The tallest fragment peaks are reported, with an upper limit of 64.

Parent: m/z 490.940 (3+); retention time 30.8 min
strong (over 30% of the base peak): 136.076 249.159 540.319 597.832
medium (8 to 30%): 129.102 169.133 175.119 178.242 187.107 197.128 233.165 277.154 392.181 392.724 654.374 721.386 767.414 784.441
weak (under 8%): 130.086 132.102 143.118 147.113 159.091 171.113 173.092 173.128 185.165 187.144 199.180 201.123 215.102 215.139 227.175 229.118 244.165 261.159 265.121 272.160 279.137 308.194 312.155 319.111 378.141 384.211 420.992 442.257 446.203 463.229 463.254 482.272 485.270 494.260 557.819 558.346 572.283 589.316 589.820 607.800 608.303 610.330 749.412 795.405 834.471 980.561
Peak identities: 136.08 = imm(Y), 169.13 = int(VP-28), 175.12 = y1, 187.11 = int(DV-28), 197.13 = int(VP), 201.12 = int(ID-28), 215.10 = int(DV), 229.12 = int(ID), 249.16 = a2, 277.15 = b2, 312.16 = int(DVP), 384.21 = y6-17^2, 392.18 = b3, 392.72 = y6^2, 442.26 = y7^2, 482.27 = y8-17^2, 540.32 = y9^2, 558.35 = y4, 589.32 = y10-17^2, 589.82 = y10-17^2 isotope, 597.83 = y10^2, 610.33 = int(PEVQR), 654.37 = y11^2, 767.41 = y6-17, 784.44 = y6, 980.56 = y8
Leading candidate: YIDVPVPEVQRR
Estimated probability: 99%
Mods: none
Theoretical neutral mass: 1469.7991 Da
Share of listed intensity explained: 71%
Bond coverage: 8 of 11
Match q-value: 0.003
Peptide ends: one end was not made by the enzyme
Residues whose order the peaks leave open: P7-E8, V9-R11

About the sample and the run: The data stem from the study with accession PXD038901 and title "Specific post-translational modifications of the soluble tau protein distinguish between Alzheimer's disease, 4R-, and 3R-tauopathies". Source organism: Homo sapiens. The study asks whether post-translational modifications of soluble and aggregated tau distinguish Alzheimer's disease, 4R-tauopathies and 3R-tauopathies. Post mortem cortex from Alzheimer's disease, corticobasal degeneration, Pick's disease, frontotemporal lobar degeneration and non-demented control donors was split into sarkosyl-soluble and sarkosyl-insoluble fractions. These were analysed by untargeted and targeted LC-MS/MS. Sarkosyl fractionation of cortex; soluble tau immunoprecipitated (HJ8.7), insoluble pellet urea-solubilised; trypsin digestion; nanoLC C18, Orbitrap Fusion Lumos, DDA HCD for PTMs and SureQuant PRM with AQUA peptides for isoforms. Sample details: material: post mortem brain cortex. The peptides come from proteins digested with trypsin. Instrument and fragmentation method: Orbitrap Fusion Lumos, HCD.